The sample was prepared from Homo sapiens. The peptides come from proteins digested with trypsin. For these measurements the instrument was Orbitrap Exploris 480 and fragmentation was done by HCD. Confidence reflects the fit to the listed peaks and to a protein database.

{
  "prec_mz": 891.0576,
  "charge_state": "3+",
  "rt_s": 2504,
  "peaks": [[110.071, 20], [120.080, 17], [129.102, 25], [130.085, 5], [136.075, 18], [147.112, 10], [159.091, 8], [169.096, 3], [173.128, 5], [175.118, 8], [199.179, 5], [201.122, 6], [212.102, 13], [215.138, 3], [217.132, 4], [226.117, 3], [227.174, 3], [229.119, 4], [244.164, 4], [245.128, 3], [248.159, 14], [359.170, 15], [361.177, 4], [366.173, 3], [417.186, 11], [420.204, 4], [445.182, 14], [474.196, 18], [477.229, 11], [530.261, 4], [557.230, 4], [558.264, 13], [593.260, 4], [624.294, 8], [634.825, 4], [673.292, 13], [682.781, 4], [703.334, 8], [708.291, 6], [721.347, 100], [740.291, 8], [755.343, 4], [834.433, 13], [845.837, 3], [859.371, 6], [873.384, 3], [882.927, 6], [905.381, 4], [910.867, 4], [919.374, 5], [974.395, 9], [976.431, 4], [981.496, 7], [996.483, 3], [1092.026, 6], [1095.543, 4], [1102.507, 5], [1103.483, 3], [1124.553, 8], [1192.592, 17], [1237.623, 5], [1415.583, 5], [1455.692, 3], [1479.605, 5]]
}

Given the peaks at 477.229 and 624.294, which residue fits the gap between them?
Subtraction gives 147.065, which matches the residue mass of phenylalanine (F) (147.068).

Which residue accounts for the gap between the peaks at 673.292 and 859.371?
The interval measures 186.079 and matches tryptophan (W), residue mass 186.079.

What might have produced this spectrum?
GSYHLDWDKM(ox)DDPNFIPFGGDTK (99%)

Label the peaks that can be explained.
147.112	y1
248.159	y2
420.204	y4
477.229	y5
624.294	y6
721.347	y7
361.177	y7++
834.433	y8
981.496	y9
1095.543	y10
1192.592	y11
445.182	b4
558.264	b5
673.292	b6
859.371	b7
974.395	b8
682.781	b11++
740.291	b12++
845.837	b14++
919.374	b15++
129.102	y1-H2O
130.085	y1-NH3
703.334	y7-H2O
1415.583	b12-CH4SO
910.867	b15-NH3++
417.186	a4
201.122	int. LD-CO
212.102	int. PN
217.132	int. PF-CO
229.119	int. LD
245.128	int. PF
359.170	int. PNF
366.173	int. HLD
474.196	int. DPNF
110.071	imm. H
120.080	imm. F
136.075	imm. Y
159.091	imm. W